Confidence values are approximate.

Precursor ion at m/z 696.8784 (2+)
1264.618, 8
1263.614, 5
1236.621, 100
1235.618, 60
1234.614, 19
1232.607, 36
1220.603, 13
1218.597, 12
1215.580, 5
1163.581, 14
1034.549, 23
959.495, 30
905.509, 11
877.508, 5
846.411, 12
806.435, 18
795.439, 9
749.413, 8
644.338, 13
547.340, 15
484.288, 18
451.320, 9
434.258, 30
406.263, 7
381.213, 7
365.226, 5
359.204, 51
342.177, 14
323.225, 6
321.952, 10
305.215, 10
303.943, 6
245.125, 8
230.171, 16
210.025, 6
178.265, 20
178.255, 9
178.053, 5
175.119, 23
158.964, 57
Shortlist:
#1 [+304.2071]-EIW[+15.9949]GVEPSR [0.90]
Modifications: a TMTpro tag on the N-terminus and oxidation on W3
Theoretical neutral mass: 1391.7370 Da
Precursor error: +3.8 ppm
Peaks accounted for: y(1) 175.119, y(3) 359.204, y(6) 644.338, y(7) 846.411, y(8) 959.495, b(1) 434.258, b(2) 547.340, b(3) 749.413, b(4) 806.435, b(5) 905.509, b(6) 1034.549, y(2)-NH3 245.125, y(3)-NH3 342.177, a(1) 406.263, a(5) 877.508, tag ion 305.215

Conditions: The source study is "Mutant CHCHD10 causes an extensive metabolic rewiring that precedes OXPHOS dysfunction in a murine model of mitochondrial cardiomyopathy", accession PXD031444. Species: Mus musculus. Heart tissue was minced, homogenized and lysed in 9 M urea, 50 mM Tris pH 8 with phosphatase and protease inhibitors. LC-MS/MS was run on an Orbitrap Fusion Lumos. Sample details: material: heart. Peptides were generated by digestion with trypsin. Mass spectrometer Orbitrap Fusion Lumos, fragmentation HCD.